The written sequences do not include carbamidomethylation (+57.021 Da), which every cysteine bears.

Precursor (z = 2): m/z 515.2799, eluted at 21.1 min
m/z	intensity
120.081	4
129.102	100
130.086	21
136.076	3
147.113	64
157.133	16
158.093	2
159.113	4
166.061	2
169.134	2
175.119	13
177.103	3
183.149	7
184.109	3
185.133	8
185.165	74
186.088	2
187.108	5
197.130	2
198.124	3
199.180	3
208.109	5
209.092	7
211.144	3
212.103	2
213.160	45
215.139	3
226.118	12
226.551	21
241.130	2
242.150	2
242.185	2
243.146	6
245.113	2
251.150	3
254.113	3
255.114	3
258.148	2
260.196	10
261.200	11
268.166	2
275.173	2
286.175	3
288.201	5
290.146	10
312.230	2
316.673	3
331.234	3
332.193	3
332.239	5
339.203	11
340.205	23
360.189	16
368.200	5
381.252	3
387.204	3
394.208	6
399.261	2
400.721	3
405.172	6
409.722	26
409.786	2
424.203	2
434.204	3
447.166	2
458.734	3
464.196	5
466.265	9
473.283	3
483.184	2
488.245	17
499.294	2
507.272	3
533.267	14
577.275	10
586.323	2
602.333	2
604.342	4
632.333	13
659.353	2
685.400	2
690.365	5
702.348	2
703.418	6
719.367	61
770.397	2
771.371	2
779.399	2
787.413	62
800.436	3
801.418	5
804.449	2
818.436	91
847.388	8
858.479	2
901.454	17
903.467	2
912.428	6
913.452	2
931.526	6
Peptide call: KNPILCER
Match probability: 0.90
Modifications: only the fixed ones
Formula: C43H76N14O13S
Precursor mass error: +1.5 ppm
Share of listed intensity explained: 14%
Cleavages seen: 6 of 7
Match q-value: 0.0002
Organism: Fervidobacterium pennivorans
Observed mass: 1028.545 Da
Marked peaks:
m/z 158.093: y_1-NH3+
m/z 175.119: y_1+
m/z 226.118: b_2-NH3+
m/z 243.146: b_2+
m/z 275.173: b_5-NH3++
m/z 394.208: y_6++
m/z 447.166: y_3-NH3+
m/z 464.196: y_3+
m/z 577.275: y_4+
m/z 690.365: y_5+
m/z 770.397: y_6-NH3+
m/z 787.413: y_6+
m/z 901.454: y_7+

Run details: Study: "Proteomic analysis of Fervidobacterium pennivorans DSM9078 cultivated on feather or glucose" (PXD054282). Sample origin: Fervidobacterium pennivorans DSM 9078. Sample conditions: strain: DSM 9078; genome: CP003260. The protease here was trypsin. What were the spectra measured on? Orbitrap Exploris 480.